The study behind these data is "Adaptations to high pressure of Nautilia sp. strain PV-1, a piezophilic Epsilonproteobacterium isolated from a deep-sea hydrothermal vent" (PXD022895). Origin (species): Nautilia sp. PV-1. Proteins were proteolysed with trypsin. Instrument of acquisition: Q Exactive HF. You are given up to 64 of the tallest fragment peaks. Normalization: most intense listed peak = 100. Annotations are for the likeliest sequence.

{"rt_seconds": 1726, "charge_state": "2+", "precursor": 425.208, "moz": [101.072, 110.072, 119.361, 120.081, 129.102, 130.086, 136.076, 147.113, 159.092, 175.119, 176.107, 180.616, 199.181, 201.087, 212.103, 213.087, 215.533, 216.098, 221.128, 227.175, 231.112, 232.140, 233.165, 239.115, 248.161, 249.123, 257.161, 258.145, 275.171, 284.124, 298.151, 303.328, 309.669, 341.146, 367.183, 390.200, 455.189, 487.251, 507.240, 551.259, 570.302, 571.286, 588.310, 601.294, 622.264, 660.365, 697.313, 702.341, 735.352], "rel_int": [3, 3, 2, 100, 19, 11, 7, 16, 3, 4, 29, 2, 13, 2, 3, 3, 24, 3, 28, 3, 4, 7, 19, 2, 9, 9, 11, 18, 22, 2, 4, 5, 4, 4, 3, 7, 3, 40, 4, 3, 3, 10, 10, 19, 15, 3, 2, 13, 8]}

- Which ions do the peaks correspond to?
  Imm-Q: 101.072
Imm-F: 120.081
y1-H2O: 129.102
y1-NH3: 130.086
y1: 147.113
internal NP: 212.103
internal PD: 213.087
internal TN: 216.098
a2: 221.128
b2-H2O: 231.112
b2: 249.123
y2-H2O: 257.161
y2-NH3: 258.145
y2: 275.171
internal PDQ: 341.146
y3: 390.200
internal NPDQ: 455.189
y4: 487.251
y5: 601.294
y6: 702.341

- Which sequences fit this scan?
  FTNPDQK - 0.99